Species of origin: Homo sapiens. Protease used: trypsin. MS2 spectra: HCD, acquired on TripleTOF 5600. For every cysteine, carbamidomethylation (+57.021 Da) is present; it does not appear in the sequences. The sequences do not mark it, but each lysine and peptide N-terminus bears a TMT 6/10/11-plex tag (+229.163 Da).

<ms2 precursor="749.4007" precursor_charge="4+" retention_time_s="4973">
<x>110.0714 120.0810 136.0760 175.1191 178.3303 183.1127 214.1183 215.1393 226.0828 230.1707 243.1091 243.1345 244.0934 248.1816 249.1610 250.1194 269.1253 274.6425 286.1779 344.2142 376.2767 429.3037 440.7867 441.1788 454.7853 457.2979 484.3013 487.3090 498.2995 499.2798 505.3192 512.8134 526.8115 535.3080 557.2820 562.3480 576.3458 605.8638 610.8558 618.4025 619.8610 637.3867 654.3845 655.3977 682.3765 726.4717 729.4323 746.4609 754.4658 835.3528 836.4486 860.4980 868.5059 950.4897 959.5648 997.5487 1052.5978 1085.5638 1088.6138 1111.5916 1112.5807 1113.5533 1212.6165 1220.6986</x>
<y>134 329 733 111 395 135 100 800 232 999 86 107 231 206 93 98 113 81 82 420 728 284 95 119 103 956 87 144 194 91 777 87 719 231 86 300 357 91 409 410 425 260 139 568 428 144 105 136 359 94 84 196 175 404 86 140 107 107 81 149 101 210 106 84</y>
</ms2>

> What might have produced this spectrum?
NIPTVNENLENYYLEVNQLEK
Probability: 99%

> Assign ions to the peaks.
230.1707 -> tag ion; 457.2979 -> b2; 215.1393 -> int. LE-CO; 505.3192 -> y2; 136.0760 -> imm(Y); 376.2767 -> y1; 655.3977 -> b4; 344.2142 -> b1; 618.4025 -> y3; 754.4658 -> b5; 429.3037 -> a2; 637.3867 -> b4-H2O; 226.0828 -> int. NE-H2O; 244.0934 -> int. NE; 860.4980 -> y5; 868.5059 -> b6; 1111.5916 -> b8; 487.3090 -> y2-H2O; 726.4717 -> a5; 997.5487 -> b7; 746.4609 -> y4; 441.1788 -> int. NYY; 243.1345 -> int. LE; 1212.6165 -> y18-NH3++; 729.4323 -> y4-NH3; 214.1183 -> int. VN; 243.1091 -> int. NQ; 959.5648 -> y6; 1088.6138 -> y7

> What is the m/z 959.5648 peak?
m/z 959.5648: y6, the last 6 residues (VNQLEK), charge 1+.